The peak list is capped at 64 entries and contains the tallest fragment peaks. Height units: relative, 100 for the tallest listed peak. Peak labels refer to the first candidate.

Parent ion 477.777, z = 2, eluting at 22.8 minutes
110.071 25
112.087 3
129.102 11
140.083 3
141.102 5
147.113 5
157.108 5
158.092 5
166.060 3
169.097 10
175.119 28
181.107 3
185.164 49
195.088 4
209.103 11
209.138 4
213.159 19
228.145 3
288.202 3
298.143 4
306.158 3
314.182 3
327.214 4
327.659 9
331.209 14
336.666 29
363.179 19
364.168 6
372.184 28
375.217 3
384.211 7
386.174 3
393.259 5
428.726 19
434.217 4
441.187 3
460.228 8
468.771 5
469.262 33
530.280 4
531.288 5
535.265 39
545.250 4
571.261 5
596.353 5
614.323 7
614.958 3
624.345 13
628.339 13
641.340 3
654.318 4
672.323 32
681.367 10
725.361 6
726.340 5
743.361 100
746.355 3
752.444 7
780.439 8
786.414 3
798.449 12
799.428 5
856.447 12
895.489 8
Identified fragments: 175.12 [y1 +R], 331.21 [y3 +GV], 531.29 [y5 +AE], 628.34 [y6 +P], 798.45 [y8 +AV], 228.15 [b2 +RA], 327.21 [b3 +V], 624.35 [b6 +PAE], 681.37 [b7 +G], 780.44 [b8 +V], 157.11 [y1-H2O], 158.09 [y1-NH3], 314.18 [y3-NH3], 306.16 [y6-NH3++], 596.35 [a6], 752.44 [a8], 468.77 [p-H2O++], 469.26 [p-NH3++], 112.09 [imm(R-NH3)]
Candidates:
#1 RAVPAEGVR (99%)
Mods: none; Formula: C40H71N15O12; Explained intensity: 25%; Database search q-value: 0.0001; Stretches of unproven order: A5-E6

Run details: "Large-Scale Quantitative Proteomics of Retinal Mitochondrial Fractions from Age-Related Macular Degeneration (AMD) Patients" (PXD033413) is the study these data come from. Derived from Homo sapiens. Recorded for this sample: material: retinal pigment epithelium, organelle-enriched fraction; clinical group: early AMD (Minnesota Grading System stage 2). The peptides come from proteins digested with trypsin. These spectra were measured on Orbitrap Fusion Lumos.